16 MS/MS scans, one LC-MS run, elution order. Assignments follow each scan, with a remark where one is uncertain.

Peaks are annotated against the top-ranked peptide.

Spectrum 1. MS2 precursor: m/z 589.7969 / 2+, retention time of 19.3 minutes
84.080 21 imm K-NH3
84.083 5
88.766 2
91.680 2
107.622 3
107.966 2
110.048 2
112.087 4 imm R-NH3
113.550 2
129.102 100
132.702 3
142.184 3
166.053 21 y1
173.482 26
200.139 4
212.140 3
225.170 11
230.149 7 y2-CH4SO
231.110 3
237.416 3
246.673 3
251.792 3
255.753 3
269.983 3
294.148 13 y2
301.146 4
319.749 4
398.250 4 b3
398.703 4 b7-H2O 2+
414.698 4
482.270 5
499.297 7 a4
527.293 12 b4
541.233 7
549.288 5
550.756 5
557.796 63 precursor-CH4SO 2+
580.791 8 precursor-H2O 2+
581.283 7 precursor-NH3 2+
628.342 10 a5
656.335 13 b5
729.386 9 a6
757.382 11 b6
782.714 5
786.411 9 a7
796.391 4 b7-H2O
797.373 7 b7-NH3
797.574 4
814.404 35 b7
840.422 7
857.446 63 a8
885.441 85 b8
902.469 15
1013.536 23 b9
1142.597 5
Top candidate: RLQEETGAKM[Oxidation]
Confidence in the match: almost certain, 98%
Organism: Homo sapiens

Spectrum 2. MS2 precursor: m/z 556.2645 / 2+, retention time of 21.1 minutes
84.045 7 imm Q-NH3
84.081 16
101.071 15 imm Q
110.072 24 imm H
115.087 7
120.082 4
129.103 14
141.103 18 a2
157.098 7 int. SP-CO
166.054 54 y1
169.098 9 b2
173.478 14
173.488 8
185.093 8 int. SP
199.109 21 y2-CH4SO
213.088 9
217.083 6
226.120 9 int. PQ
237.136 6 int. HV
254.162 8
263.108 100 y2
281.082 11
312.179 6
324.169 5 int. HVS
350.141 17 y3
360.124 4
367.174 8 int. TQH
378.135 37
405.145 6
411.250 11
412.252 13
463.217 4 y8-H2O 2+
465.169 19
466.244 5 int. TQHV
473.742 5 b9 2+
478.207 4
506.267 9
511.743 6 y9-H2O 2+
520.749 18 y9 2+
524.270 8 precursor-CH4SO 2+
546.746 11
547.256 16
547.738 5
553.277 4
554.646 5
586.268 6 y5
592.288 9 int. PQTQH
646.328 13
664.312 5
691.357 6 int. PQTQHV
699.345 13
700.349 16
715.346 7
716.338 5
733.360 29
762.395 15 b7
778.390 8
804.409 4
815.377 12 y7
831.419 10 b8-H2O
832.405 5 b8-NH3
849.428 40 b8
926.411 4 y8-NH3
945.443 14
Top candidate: APQTQHVSPM[Oxidation]
Confidence in the match: almost certain, 98%
Organism: Homo sapiens

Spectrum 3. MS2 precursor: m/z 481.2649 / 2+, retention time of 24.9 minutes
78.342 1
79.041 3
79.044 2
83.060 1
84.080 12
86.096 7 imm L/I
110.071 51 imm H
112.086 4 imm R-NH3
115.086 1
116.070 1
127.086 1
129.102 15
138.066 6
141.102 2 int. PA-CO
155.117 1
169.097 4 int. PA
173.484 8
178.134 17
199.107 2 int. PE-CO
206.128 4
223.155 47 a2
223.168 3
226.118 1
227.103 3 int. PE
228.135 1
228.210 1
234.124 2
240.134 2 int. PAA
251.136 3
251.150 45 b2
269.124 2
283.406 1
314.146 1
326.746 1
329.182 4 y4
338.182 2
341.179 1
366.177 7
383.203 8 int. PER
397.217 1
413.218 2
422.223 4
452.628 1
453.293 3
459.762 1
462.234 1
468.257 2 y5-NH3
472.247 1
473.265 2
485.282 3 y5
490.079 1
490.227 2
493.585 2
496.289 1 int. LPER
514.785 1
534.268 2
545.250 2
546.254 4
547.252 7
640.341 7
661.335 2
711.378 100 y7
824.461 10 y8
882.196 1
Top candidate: HLPERPAAA
Confidence in the match: more likely than not, 80%

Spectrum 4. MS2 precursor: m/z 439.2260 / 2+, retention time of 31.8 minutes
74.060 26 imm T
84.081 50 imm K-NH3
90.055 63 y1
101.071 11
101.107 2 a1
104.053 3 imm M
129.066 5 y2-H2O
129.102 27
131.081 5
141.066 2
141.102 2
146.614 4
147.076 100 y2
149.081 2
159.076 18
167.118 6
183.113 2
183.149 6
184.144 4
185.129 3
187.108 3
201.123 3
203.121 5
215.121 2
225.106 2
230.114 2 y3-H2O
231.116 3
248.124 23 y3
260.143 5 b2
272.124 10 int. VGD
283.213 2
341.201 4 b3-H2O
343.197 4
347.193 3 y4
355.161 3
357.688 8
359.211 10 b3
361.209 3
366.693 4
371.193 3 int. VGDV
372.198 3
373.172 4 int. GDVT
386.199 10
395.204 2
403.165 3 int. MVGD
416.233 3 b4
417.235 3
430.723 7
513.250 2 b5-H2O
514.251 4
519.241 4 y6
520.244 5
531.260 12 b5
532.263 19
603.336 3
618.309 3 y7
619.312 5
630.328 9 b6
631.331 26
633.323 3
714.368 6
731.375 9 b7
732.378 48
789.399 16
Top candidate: KMVGDVTGA
Confidence in the match: almost certain, 99%

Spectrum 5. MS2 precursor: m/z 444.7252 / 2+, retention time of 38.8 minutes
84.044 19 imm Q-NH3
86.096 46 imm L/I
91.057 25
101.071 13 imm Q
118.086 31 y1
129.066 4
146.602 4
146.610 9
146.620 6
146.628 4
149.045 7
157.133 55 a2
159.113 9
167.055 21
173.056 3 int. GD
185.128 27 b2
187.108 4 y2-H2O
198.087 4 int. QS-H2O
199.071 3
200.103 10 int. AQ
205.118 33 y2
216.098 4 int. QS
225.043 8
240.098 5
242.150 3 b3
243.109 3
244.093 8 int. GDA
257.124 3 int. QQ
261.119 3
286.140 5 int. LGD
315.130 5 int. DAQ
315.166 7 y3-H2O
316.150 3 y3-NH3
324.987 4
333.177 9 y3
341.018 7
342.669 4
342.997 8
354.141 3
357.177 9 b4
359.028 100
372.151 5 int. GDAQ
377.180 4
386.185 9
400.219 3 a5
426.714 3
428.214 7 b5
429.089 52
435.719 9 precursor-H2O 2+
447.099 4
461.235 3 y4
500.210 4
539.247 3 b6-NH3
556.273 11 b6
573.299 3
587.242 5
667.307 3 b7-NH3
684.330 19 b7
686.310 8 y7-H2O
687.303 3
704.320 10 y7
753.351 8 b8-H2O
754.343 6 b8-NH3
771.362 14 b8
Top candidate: ALGDAQQSV
Confidence in the match: almost certain, 99%
Organism: Homo sapiens

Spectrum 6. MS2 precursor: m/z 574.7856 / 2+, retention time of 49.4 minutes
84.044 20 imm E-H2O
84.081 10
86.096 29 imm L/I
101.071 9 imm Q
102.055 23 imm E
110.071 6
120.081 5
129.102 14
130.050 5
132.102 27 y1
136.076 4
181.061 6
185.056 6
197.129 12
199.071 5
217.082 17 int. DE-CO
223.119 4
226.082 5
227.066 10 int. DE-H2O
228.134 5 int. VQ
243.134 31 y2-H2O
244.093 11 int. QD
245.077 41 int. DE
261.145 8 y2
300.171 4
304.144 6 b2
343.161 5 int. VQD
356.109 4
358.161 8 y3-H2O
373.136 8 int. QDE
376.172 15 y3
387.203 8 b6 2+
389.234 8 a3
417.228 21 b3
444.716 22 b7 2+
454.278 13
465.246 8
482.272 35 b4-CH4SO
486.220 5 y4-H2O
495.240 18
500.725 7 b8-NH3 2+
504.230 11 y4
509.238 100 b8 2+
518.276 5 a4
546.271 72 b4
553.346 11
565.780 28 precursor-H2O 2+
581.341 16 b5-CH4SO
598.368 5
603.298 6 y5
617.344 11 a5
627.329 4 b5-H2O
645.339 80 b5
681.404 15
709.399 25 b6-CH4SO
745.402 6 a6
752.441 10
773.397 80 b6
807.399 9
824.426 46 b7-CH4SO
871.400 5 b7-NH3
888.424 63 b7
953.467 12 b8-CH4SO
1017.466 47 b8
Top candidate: RM[Oxidation]IEVQDEL
Confidence in the match: almost certain, 99%
Organism: Homo sapiens

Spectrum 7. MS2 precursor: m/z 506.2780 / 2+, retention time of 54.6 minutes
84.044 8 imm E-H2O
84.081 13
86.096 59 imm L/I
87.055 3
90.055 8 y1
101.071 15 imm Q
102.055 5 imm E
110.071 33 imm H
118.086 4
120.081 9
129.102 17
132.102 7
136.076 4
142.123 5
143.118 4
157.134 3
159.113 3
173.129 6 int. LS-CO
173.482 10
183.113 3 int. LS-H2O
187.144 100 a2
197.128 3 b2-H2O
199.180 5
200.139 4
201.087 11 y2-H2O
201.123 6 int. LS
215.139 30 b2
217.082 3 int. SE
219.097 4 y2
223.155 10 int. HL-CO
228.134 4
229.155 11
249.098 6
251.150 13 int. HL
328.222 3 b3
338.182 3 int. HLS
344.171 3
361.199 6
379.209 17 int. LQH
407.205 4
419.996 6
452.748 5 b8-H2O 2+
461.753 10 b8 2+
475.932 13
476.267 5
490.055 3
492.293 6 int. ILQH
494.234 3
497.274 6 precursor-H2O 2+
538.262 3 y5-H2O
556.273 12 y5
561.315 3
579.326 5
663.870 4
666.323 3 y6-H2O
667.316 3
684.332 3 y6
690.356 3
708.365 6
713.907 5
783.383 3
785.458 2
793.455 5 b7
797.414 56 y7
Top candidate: TILQHLSEA
Confidence in the match: almost certain, 99%
Organism: Homo sapiens

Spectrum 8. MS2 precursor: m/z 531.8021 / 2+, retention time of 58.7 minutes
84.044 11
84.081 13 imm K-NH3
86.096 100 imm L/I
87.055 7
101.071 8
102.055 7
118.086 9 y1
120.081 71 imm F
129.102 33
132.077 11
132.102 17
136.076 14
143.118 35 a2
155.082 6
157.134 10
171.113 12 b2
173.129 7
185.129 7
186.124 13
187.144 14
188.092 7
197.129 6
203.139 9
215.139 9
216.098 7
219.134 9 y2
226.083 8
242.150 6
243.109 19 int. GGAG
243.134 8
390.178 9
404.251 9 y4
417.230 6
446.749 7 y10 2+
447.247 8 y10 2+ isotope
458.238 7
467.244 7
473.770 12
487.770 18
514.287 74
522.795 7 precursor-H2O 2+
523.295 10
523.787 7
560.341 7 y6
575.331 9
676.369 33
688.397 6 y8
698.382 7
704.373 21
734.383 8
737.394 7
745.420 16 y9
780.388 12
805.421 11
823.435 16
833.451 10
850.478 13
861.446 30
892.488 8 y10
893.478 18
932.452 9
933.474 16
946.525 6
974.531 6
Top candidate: GLFGGAGVGKTV
Confidence in the match: almost certain, 99%
Organism: Homo sapiens

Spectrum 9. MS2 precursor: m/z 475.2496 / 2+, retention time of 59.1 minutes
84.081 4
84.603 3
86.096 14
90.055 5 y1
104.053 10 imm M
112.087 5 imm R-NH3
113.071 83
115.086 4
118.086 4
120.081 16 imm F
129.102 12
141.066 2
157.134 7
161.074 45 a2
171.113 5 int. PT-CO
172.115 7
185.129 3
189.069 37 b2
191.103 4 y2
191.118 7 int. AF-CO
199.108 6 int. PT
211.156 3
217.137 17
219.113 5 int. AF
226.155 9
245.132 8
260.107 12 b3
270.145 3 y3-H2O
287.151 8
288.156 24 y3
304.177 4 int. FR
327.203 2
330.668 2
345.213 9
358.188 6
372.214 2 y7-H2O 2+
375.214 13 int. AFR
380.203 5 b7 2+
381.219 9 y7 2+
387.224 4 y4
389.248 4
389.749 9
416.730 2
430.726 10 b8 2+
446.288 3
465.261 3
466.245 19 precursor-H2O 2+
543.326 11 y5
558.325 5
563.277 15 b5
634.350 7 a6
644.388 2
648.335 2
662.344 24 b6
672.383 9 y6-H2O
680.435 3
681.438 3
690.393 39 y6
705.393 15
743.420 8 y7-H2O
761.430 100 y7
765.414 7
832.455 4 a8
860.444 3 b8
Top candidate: GMAFRVPTA
Confidence in the match: almost certain, 99%
Organism: Homo sapiens

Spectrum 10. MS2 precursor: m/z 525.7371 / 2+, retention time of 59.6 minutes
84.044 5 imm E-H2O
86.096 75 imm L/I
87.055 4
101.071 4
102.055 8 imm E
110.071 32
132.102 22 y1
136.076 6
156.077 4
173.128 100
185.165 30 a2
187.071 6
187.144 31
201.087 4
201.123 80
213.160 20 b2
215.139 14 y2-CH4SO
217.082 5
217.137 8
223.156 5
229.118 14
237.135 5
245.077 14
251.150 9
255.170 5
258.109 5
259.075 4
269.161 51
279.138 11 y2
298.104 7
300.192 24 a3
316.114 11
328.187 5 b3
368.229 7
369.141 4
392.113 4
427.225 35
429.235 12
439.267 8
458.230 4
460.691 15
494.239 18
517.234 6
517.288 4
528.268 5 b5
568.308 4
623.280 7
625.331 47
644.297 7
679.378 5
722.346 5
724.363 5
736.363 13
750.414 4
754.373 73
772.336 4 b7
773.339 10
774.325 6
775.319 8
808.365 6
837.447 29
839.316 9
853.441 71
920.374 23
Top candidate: VLDEADEM[Oxidation]L
Confidence in the match: almost certain, 99%

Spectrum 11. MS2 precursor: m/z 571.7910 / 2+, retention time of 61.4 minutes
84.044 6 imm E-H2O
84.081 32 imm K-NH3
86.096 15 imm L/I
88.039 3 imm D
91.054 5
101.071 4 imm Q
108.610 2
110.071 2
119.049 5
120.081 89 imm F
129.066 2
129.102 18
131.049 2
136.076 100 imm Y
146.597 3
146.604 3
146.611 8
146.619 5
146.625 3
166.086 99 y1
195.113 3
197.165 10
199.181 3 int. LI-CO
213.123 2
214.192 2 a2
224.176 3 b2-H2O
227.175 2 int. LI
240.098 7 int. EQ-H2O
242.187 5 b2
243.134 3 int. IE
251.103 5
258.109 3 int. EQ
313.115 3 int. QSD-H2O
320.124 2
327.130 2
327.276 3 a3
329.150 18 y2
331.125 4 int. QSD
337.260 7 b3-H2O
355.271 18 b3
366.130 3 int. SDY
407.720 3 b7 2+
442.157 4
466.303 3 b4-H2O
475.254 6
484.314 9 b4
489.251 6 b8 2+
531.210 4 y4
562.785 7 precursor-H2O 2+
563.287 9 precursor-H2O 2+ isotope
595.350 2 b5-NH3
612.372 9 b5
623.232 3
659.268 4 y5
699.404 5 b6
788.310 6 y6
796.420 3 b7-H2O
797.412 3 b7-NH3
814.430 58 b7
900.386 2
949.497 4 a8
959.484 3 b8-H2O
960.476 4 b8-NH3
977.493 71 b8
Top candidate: KLIEQSDYF
Confidence in the match: almost certain, 99%
Organism: Homo sapiens

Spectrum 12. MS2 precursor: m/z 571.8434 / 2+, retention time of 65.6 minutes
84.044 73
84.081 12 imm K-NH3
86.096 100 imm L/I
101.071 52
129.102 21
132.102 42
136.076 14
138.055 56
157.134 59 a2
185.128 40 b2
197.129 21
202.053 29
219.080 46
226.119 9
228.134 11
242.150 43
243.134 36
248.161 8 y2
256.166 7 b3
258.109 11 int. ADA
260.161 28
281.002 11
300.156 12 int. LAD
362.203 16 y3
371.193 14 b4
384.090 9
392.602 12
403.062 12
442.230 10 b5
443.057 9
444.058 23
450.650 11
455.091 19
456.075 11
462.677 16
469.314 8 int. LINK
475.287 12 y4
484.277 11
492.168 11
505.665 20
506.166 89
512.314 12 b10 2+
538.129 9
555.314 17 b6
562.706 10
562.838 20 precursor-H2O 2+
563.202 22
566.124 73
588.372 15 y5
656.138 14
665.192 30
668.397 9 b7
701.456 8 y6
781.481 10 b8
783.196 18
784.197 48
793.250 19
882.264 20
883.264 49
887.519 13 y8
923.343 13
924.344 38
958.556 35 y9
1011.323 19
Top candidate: ALADAILINKT
Confidence in the match: almost certain, 99%

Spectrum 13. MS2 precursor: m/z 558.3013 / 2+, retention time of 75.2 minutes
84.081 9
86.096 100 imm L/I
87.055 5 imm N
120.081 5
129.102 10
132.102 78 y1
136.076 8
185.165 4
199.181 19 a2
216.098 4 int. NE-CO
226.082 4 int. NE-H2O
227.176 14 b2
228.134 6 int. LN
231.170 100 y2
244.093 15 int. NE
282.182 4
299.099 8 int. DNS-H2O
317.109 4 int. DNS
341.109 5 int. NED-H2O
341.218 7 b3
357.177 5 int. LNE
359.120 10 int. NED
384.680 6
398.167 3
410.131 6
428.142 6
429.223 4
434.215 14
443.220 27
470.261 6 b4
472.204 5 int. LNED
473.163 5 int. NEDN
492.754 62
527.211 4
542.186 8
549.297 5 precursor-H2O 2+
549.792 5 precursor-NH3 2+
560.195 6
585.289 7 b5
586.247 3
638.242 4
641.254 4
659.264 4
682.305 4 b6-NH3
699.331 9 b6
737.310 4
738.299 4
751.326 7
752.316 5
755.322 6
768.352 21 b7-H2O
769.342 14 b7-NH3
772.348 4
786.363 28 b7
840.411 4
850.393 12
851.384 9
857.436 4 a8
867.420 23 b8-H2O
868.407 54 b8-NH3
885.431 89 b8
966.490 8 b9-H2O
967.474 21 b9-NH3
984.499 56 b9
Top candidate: ILNEDNSVVL
Confidence in the match: almost certain, 99%
Organism: Homo sapiens

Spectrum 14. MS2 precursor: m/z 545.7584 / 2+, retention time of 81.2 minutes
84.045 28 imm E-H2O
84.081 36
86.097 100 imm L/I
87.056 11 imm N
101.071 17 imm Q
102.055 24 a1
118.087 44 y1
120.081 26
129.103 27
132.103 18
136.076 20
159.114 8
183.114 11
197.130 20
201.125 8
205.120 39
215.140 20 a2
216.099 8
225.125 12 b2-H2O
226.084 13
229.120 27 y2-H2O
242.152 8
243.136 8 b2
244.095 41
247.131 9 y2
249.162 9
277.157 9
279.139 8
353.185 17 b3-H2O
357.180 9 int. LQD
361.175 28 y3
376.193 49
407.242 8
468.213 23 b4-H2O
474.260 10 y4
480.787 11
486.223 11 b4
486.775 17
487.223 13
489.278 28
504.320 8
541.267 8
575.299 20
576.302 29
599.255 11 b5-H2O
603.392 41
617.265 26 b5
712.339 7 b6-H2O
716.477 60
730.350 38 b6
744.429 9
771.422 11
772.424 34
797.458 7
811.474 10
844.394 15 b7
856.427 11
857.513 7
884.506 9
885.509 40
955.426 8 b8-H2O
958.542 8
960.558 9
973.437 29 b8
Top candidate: ELQDMINEV
Confidence in the match: almost certain, 99%
Organism: Homo sapiens
Likely co-fragmented peptide: KVIYVLPM[Oxidation]L, charge 2, m/z 546.33; its peaks: 132.103 (y1), 279.139 (y2), 376.193 (y3), 489.278 (y4), 504.320 (b4), 603.392 (b5), 716.477 (b6)

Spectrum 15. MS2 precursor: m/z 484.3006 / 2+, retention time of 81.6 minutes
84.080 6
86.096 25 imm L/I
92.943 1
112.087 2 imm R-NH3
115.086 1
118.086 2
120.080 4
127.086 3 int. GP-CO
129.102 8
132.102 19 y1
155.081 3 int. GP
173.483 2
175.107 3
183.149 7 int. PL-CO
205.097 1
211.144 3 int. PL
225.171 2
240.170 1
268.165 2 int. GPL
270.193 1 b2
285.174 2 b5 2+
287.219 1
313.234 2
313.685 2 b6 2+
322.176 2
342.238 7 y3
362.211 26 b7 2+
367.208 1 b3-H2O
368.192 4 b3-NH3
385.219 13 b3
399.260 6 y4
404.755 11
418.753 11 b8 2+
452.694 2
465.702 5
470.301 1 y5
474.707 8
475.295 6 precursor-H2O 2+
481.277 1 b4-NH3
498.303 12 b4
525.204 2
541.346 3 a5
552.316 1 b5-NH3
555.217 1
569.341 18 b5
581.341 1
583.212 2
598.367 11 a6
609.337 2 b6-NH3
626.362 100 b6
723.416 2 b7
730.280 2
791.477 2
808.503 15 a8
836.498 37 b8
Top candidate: RLDLAGPLL
Confidence in the match: highly likely, 95%
Organism: Homo sapiens

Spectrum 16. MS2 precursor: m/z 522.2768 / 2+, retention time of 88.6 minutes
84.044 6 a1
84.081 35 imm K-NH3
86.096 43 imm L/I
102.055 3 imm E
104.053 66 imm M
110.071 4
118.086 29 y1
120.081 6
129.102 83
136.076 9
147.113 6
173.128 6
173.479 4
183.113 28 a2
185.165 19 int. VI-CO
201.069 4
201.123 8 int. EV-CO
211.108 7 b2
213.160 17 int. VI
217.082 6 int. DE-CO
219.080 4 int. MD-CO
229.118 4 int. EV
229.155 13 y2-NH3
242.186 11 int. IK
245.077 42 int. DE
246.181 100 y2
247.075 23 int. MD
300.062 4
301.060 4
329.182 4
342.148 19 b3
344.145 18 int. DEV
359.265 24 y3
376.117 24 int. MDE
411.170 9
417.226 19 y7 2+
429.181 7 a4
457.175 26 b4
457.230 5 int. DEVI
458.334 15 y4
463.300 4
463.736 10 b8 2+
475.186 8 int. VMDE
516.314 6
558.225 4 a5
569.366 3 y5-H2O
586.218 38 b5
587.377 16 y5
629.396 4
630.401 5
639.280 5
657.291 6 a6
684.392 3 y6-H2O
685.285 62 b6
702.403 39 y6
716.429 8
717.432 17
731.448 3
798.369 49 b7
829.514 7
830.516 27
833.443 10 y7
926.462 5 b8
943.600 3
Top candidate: [Gln->pyro-Glu]-QVMDEVIKV
Confidence in the match: almost certain, 99%
Organism: Homo sapiens

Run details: Species sampled: Homo sapiens. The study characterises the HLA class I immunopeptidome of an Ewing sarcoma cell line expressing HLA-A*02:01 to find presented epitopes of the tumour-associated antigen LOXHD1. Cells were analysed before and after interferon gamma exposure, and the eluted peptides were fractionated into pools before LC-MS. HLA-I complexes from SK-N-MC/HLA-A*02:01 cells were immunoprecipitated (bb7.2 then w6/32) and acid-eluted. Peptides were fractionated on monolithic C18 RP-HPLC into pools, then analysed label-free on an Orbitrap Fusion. Recorded for this sample: run type: fraction series; strain: SK-N-MC expressing HLA-A*02:01; material: cells; health: Ewing sarcoma; treatment: interferon gamma; dose: 100 IU/mL; time: 24 h; extract: HLA class I peptides (bb7.2 immunoprecipitation); fraction: 10. The peptides under study were measured in the absence of a protease digestion step. Fragmentation by HCD; spectra measured on Orbitrap Fusion.